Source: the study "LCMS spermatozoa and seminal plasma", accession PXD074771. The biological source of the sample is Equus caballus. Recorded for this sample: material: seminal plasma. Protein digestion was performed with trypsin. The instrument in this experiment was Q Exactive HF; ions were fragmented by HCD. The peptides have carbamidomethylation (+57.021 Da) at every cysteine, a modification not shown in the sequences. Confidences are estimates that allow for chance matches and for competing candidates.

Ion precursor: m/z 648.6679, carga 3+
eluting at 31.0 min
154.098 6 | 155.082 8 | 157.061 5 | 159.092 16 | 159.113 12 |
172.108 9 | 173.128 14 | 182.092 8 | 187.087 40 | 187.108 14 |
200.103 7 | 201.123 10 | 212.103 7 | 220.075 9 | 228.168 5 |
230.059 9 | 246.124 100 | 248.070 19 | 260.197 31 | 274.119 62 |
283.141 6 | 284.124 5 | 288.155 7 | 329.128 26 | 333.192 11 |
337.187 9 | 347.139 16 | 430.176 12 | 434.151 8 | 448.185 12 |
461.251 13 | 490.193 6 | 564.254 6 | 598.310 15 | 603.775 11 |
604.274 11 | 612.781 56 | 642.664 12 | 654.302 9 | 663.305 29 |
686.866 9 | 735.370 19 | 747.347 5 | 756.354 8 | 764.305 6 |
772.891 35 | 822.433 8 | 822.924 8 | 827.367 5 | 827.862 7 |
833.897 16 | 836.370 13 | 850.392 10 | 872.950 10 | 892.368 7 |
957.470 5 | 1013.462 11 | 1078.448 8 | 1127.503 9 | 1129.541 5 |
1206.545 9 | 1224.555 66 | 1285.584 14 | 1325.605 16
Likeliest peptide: QATVGDVNTERPGMLDLK
Match confidence: 90%
PTMs: none
Molecular formula: C81H138N24O29S
Error: +1.9 ppm
Share of listed intensity explained: 18%
Cleavages seen: 5 of 17
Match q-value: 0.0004
Taxon: Equus caballus
Residues the ladder does not order: Q1-A2, G5-D6, V7-D16, L17-K18
Ion assignments: 260.197 is y2 | 686.866 is y12++ | 772.891 is y14++ | 822.433 is y15++ | 872.950 is y16++ | 200.103 is b2 | 735.370 is y13-H2O++ | 182.092 is b2-H2O | 283.141 is b3-H2O | 284.124 is b3-NH3 | 833.897 is b16-H2O++ | 172.108 is a2 | 642.664 is prec-H2O+++